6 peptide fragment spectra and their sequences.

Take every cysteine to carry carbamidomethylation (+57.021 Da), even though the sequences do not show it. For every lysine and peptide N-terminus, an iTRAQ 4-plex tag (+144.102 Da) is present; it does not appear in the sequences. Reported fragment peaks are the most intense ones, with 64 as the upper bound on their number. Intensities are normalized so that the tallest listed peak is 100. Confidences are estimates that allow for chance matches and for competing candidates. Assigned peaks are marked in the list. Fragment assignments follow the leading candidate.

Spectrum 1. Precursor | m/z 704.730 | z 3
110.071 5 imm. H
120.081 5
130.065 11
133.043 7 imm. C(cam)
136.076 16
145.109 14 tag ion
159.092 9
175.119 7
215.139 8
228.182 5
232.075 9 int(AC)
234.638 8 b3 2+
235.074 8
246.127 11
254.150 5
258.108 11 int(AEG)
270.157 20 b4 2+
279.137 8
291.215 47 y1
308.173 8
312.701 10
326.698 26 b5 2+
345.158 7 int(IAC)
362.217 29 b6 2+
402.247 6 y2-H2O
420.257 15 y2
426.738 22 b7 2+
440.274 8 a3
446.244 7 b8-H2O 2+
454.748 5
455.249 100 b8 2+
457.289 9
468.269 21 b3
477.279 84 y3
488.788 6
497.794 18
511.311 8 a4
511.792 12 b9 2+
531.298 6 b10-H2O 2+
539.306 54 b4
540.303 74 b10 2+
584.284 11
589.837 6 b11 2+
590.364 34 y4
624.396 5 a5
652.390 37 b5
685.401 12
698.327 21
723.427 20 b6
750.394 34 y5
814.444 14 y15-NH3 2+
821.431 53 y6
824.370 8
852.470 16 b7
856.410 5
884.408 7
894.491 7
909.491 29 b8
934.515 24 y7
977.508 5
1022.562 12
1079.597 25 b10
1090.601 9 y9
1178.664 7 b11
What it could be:
1. VSHALAEGLGVIACIGEK: 99%

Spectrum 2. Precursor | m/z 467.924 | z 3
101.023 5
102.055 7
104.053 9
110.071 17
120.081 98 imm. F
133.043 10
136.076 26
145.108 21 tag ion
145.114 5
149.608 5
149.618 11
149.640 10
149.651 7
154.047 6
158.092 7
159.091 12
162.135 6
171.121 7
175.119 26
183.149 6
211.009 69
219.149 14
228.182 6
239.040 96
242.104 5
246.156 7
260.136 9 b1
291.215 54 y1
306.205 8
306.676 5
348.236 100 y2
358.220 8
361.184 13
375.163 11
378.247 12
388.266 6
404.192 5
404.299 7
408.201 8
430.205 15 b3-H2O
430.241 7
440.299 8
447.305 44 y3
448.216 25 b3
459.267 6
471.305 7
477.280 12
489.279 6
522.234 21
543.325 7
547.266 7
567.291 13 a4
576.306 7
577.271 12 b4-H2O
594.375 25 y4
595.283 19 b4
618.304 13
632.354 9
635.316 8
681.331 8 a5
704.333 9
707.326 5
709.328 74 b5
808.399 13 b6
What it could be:
1. DSTFNVFVGK: 98%

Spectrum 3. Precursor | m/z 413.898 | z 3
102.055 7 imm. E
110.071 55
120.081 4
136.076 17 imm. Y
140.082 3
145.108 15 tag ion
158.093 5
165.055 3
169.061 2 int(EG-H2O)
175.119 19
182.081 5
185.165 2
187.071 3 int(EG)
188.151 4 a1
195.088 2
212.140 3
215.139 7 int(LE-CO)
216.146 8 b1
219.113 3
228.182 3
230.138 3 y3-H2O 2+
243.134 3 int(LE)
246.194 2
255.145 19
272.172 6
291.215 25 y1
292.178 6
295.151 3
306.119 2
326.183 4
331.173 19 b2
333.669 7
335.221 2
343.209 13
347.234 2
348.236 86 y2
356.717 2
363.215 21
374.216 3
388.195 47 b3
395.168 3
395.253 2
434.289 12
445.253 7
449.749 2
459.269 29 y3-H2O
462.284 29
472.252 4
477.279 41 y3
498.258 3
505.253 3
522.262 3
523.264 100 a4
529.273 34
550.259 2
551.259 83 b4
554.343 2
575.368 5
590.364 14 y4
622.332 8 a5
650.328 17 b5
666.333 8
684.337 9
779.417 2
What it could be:
1. ADGYVLEGK: 99%

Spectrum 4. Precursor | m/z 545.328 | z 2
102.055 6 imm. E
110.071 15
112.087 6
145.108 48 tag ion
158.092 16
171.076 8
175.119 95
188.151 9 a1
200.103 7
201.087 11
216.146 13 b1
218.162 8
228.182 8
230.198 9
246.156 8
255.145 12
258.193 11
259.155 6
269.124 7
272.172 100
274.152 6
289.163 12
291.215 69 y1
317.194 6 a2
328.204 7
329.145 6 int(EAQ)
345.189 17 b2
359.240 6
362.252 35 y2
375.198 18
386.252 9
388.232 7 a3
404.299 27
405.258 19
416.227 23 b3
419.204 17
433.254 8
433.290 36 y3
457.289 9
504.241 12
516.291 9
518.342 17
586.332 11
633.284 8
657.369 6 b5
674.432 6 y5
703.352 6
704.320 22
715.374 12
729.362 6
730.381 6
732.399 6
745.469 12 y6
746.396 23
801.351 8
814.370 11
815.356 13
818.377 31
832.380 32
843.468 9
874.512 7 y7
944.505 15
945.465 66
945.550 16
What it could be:
1. AEAQIAAK: 99%

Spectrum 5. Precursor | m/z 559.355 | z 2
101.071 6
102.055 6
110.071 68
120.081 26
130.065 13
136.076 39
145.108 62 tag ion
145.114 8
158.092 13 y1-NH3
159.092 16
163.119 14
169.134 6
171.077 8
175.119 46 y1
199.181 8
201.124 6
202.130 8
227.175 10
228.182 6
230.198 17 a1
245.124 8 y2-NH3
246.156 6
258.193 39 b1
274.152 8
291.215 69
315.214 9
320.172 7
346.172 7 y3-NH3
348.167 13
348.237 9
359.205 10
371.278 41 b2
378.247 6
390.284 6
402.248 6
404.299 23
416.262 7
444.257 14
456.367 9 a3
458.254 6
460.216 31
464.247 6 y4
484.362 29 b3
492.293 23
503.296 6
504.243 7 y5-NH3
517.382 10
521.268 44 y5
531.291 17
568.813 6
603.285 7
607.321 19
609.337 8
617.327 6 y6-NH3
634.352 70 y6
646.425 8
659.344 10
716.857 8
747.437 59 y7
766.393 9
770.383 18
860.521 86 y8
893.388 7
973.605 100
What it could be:
1. LLIIGTTSR: 99%

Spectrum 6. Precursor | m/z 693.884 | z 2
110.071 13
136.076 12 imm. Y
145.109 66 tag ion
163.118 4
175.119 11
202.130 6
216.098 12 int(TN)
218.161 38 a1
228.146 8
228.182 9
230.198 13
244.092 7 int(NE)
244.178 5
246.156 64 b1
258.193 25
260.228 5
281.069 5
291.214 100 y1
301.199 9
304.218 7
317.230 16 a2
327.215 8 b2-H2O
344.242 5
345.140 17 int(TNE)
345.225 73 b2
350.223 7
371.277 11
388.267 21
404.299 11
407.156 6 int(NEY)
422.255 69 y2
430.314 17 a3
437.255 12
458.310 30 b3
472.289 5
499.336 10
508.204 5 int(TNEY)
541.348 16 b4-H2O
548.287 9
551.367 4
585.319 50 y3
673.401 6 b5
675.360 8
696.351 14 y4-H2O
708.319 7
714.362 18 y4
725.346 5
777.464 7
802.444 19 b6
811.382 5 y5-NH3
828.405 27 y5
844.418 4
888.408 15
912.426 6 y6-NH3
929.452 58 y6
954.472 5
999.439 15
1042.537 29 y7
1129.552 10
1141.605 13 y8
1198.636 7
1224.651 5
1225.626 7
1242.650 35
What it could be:
1. TVITNEYMK: 99%

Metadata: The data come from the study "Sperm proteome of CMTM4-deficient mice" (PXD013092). Sample organism: Mus musculus. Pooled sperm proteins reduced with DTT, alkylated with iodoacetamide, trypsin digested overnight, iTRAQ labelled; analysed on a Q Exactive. Sample details: material: sperm; itraq mix: Cmtm4 knockout and wild type. Enzymatic digestion was performed using trypsin. Acquisition instrument: Q Exactive.